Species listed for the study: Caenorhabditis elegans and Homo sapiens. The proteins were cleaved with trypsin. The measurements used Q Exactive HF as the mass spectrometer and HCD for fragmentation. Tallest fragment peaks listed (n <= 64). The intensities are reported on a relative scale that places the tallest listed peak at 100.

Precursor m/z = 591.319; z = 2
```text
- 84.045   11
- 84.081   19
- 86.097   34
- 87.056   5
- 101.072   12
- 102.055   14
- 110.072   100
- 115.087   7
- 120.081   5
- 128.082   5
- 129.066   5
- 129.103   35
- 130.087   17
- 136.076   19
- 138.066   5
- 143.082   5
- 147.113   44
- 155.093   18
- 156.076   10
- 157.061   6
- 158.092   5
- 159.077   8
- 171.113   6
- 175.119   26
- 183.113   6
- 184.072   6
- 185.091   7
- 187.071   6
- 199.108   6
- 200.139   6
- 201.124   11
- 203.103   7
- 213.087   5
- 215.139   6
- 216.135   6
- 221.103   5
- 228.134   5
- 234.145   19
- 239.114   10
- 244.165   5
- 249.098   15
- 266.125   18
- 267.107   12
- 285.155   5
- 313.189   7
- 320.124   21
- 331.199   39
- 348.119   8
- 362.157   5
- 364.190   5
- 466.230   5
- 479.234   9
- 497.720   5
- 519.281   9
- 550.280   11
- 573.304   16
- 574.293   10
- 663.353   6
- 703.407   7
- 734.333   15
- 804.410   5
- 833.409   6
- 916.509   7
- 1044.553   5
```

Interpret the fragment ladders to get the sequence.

The neutral mass calculated from the precursor m/z 591.319 and charge 2+ is 1180.623 Da.

y series, C-terminal end first, starting from the mass of water plus a proton (19.018):
y1 147.113: +128.095 = K
y2 234.145: +87.032 = S
y3 331.199: +97.054 = P
y5 519.281: +188.082 = tentatively S + T, order unknown
y7 703.407: +184.126 = tentatively A + L/I, order unknown
y9 916.509: +213.102 = tentatively N + V, order unknown
y10 1044.553: +128.044 = Q
Gap from the last y ion to MH+: 137.08 = H

Here is the b series, read from the N-terminus and starting from a proton (1.007):
b2 266.125: +265.118 = tentatively H + Q, order unknown
b4 479.234: +213.109 = tentatively G + R, or N + V, order unknown
b5 550.280: +71.046 = A
b6 663.353: +113.073 = L/I

Reading, N- to C-terminus: HQ<gap 213.109>AL<gap 188.082>PSK (unresolved stretches are given as masses). I and L are not distinguished.

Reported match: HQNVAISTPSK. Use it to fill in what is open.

NV weighs 213.111, for the gap of 213.109.
ST weighs 188.080, for the gap of 188.082.
Peptide mass: 1180.620 Da (calculated).

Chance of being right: 0.99
What each peak is:
m/z 84.05: Imm-Q-NH3
m/z 84.08: Imm-K-NH3
m/z 86.10: Imm-L/I
m/z 87.06: Imm-N
m/z 101.07: Imm-Q
m/z 110.07: Imm-H
m/z 129.10: y1-H2O
m/z 130.09: y1-NH3
m/z 147.11: y1
m/z 171.11: internal VA
m/z 183.11: internal IS-H2O
m/z 185.09: internal PS
m/z 199.11: internal TP
m/z 201.12: internal IS
m/z 216.14: y2-H2O
m/z 234.15: y2
m/z 249.10: b2-NH3
m/z 266.13: b2
m/z 285.16: internal NVA
m/z 313.19: y3-H2O
m/z 331.20: y3
m/z 362.16: b3-H2O
m/z 466.23: b9-NH3^2+
m/z 479.23: b4
m/z 519.28: y5
m/z 550.28: b5
m/z 663.35: b6
m/z 703.41: y7
m/z 916.51: y9
m/z 1044.55: y10